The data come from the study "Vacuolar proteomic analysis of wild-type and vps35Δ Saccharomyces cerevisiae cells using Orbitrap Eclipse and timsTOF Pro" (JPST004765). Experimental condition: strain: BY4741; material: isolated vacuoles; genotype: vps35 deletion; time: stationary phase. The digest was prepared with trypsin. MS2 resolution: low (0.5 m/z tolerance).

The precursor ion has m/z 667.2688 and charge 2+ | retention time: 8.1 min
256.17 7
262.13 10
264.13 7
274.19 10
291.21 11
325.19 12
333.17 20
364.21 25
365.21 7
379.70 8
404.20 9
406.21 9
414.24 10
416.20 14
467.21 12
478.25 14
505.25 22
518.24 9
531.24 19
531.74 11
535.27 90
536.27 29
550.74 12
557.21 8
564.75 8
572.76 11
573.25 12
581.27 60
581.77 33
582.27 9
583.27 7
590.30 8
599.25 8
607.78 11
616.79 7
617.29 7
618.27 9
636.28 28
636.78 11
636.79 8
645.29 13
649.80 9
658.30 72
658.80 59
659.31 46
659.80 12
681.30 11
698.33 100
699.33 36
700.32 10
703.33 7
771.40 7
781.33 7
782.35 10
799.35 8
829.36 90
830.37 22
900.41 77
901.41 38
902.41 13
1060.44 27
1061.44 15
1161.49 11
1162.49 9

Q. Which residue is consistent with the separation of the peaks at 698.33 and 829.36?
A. The separation is 131.03, consistent with methionine (M) at residue mass 131.04.

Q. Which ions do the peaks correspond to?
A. y3 +C(cam)GK at 364.21; y4 +N at 478.25; y5 +G at 535.27; y6 +Y at 698.33; y7 +M at 829.36; y8 +A at 900.41; y9 +C(cam) at 1060.44; y10 +T at 1161.49; y10^2 at 581.27; y11^2 +A at 616.79; b3 +TAT at 274.19; b5 +C(cam)A at 505.25; b6 +M at 636.28; b7 +Y at 799.35; y5-NH3 at 518.24; y6-NH3 at 681.30; b3-H2O at 256.17; b4-H2O at 416.20; b6-H2O at 618.27; b7-H2O at 781.33; a4 at 406.21; a7 at 771.40; precursor-H2O^2 at 658.30; y3 13C at 365.21; y5 13C at 536.27; y6 13C at 699.33; y7 13C at 830.37; y8 13C at 901.41; y9 13C at 1061.44; y10 13C at 1162.49

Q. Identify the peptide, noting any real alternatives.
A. TATC(cam)AMYGNC(cam)GK, high

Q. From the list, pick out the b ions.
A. b3, b5, b6 and b7.